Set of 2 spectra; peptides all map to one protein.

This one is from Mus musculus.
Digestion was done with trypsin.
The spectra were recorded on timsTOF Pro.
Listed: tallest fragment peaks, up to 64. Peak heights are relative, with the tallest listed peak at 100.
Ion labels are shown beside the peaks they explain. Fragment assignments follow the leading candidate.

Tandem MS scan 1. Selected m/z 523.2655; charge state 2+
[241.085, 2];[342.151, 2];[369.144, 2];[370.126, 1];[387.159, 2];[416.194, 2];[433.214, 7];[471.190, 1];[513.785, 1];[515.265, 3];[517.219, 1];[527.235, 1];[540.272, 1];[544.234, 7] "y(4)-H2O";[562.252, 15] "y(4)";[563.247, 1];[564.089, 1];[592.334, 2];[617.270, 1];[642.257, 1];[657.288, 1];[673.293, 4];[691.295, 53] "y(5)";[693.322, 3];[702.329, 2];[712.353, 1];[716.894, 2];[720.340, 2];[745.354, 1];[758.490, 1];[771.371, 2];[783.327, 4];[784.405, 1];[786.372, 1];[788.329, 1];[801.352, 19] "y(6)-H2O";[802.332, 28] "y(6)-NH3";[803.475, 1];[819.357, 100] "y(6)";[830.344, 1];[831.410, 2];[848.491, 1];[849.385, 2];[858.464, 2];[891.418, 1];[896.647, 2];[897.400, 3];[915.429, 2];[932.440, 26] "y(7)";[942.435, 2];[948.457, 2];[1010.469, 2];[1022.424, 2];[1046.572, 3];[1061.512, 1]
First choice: LLQEEEER (99%)

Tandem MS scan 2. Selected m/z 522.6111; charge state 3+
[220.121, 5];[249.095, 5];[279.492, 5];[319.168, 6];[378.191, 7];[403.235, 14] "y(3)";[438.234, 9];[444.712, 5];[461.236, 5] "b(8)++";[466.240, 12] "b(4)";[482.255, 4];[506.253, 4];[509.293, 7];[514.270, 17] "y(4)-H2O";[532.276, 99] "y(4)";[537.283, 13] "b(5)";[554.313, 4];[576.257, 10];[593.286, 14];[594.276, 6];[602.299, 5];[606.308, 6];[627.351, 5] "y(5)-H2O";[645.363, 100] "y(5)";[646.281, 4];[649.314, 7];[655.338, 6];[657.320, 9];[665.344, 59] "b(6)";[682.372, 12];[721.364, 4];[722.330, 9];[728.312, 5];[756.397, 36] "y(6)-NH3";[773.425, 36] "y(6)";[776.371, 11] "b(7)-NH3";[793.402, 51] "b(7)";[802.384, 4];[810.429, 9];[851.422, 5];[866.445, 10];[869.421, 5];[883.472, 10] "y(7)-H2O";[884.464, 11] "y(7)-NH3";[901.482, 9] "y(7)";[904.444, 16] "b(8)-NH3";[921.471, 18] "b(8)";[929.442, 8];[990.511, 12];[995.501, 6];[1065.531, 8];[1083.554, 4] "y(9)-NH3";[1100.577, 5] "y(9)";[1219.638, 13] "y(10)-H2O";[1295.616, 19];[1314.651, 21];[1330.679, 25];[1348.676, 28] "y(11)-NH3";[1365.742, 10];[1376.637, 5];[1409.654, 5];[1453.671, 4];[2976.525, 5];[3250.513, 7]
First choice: SLQHAQQQLEEVR (99%)

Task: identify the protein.
Differentially expressed in FDCP 6 (Def6, Q8C2K1).

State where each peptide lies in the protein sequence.
LLQEEEER (377-384), SLQHAQQQLEEVR (504-516).

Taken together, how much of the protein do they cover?
21 out of 630 residues (3%).